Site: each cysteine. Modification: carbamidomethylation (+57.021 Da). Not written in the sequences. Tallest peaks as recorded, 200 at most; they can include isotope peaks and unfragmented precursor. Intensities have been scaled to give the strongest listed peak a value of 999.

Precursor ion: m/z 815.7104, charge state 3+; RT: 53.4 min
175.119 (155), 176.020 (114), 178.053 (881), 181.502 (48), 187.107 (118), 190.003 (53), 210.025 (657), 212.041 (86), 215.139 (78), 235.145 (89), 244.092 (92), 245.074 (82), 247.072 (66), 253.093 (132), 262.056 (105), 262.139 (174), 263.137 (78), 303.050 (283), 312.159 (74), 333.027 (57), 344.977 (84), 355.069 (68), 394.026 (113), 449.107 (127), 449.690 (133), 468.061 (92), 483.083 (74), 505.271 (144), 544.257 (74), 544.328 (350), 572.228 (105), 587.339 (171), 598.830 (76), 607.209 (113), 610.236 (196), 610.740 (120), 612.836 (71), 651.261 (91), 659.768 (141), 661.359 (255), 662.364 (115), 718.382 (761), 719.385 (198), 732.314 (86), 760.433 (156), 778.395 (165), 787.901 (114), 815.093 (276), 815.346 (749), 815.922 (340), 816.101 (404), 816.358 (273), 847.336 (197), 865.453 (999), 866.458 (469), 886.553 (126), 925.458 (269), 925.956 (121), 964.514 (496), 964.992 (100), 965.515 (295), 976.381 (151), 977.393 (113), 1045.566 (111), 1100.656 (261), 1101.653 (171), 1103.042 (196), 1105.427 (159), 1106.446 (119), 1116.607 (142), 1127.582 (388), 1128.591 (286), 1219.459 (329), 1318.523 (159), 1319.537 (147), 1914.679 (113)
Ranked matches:
1. SFHSMAADEENVYVFGGVSATAR [near certain, 99%]
Elemental formula: C106H157N29O36S | Error: +1.1 ppm | Intensity explained: 44%
Fragment assignments:
865.453: y9
718.382: y8
964.514: y10
866.458: y9 13C
1127.582: y11
1219.459: b11
965.515: y10 13C
1128.591: y11 13C
661.359: y7
719.385: y8 13C
847.336: b8
610.236: b11++
1105.427: b10
1318.523: b12
175.119: y1
976.381: b9
1319.537: b12 13C
505.271: y5
659.768: b12++
610.740: b11++ 13C
187.107: int(VS)
662.364: y7 13C
572.228: b5-H2O
244.092: int(EN)
651.261: b12-NH3++
235.145: int(VY-CO)
732.314: b7
245.074: int(DE)
263.137: int(VY)

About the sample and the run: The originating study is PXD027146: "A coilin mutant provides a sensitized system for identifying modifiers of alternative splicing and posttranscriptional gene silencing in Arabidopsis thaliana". The biological material was derived from Arabidopsis thaliana. Recorded for this sample: strain: Col-0; material: seedlings; time: 2 weeks old. Protease: trypsin. Acquisition details: instrument Q Exactive, fragmentation HCD.